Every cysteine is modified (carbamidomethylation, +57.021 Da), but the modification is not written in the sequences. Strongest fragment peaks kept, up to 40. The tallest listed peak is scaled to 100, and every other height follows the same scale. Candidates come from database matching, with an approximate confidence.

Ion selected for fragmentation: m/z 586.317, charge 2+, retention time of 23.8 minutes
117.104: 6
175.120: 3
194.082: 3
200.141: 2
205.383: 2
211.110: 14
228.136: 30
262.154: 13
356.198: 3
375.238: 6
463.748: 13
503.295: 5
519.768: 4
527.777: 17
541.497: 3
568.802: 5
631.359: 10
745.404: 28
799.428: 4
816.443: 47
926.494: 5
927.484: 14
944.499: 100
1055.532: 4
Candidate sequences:
- VQQANQQLSR, probability 0.99
Modified residues: none | Molecular formula: C47H82N18O17 | Taxon: Homo sapiens | Order not shown by the fragments: V1-Q2
Peak assignments:
  175.120 y1
  262.154 y2
  375.238 y3
  503.295 y4
  631.359 y5
  745.404 y6
  816.443 y7
  944.499 y8
  228.136 b2
  356.198 b3
  926.494 y8-H2O
  927.484 y8-NH3
  463.748 y8-H2O++
  1055.532 y9-NH3
  527.777 y9-H2O++
  211.110 b2-NH3
  200.141 a2

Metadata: The biological material was derived from Homo sapiens. The fragmentation method was HCD.